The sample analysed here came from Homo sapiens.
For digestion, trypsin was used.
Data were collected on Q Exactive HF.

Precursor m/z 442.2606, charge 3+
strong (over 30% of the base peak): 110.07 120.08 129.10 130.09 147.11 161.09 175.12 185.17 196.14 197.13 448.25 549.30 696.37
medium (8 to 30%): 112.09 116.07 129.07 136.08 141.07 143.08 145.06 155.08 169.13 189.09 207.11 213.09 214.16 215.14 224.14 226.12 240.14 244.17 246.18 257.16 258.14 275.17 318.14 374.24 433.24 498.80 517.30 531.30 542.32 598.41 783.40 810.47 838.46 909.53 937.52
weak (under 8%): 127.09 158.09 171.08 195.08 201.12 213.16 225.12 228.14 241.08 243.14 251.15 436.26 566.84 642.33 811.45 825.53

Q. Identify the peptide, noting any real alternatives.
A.
1. QLSGNNIRPVVK 0.99

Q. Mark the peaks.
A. 112.09 = imm(R-NH3), 129.10 = y1-H2O, 130.09 = y1-NH3, 147.11 = y1, 214.16 = a2, 224.14 = b2-H2O, 225.12 = b2-NH3, 240.14 = LSG-H2O internal, 246.18 = y2, 258.14 = LSG internal, 433.24 = b8-H2O(2+), 436.26 = parent-H2O(3+), 498.80 = y9(2+), 531.30 = b10-H2O(2+), 542.32 = y10(2+), 598.41 = y5, 825.53 = y7